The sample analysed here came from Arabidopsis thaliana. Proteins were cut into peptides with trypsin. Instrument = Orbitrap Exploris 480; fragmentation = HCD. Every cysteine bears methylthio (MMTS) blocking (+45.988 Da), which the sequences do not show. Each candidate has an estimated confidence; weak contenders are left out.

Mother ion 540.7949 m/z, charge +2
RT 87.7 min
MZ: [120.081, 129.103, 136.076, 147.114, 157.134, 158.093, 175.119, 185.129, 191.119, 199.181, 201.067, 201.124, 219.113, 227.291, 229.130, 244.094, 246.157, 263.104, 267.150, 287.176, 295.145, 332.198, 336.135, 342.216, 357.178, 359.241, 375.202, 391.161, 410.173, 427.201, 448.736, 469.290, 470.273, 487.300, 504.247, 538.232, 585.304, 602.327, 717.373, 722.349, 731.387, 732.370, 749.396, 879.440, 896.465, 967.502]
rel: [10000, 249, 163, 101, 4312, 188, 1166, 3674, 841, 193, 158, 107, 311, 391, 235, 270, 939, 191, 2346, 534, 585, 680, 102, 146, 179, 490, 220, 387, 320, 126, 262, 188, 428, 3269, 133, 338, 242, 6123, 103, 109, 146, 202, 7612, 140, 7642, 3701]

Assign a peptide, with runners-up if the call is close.
1. LAFFDQIAR (prob. 0.99)

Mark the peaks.
F immonium (120.08), y7 (896.47), y6 (749.40), y5 (602.33), a2 (157.13), y8 (967.50), b2 (185.13), y4 (487.30), internal-FF-CO (267.15), y1 (175.12), y2 (246.16), internal-AF-CO (191.12), b3 (332.20), internal-FF (295.15), y3 (359.24), y4-NH3 (470.27), internal-FDQ (391.16), internal-FFDQ (538.23), internal-FFD (410.17), internal-AF (219.11), internal-DQ (244.09), y7++ (448.74), y5-NH3 (585.30), y2-NH3 (229.13), y6++ (375.20), y6-NH3 (732.37), internal-FD (263.10), y1-NH3 (158.09), y4-H2O (469.29), internal-DQI (357.18), y6-H2O (731.39), y3-NH3 (342.22), y7-NH3 (879.44), internal-FDQI (504.25), b6 (722.35)

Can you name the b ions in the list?
b2, b3 and b6.

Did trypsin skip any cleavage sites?
There are none.